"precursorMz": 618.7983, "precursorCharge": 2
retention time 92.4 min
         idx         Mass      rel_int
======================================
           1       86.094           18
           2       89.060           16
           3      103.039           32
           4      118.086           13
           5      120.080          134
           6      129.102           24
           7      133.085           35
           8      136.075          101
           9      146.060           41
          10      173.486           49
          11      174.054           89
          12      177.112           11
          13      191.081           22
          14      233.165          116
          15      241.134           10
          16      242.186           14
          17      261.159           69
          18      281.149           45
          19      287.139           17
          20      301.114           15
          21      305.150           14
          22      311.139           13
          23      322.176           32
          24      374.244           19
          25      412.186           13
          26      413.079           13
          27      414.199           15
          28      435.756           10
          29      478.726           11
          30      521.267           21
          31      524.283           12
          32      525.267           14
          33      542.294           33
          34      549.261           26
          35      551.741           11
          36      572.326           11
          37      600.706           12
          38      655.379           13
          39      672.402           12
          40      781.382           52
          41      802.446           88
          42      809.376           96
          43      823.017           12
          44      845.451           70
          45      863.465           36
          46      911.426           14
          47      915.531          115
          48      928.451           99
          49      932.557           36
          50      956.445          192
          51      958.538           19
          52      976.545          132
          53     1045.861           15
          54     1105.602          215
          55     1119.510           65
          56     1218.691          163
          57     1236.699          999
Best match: RMNFPYFYV 0.95
PTMs: none | Molecular formula: C61H81N13O13S | Calculated mass: 1235.5798 Da | Mass error: +1.9 ppm | Explained intensity: 24% | Backbone bonds with an ion: 4 of 8 | Protein match: Small integral membrane protein 10-like protein 1 (SMIM10L1, P0DMW3) | Organism: Homo sapiens | Order taken from the database: R1-F4, P5-Y6
Annotation: 118.086 [y1] | 120.080 [imm(F)] | 136.075 [imm(Y)] | 281.149 [y2] | 478.726 [b7++] | 521.267 [a4] | 549.261 [b4] | 551.741 [b8-NH3++] | 781.382 [a6] | 809.376 [b6] | 928.451 [a7] | 956.445 [b7] | 1119.510 [b8]

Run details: The sample originates from Homo sapiens. The sample: run type: fraction series; strain: SK-N-MC expressing HLA-A*02:01; material: cells; health: Ewing sarcoma; treatment: untreated; extract: HLA class I peptides (bb7.2 immunoprecipitation); fraction: 2. The peptides were measured without protease digestion. Acquired on Orbitrap Fusion.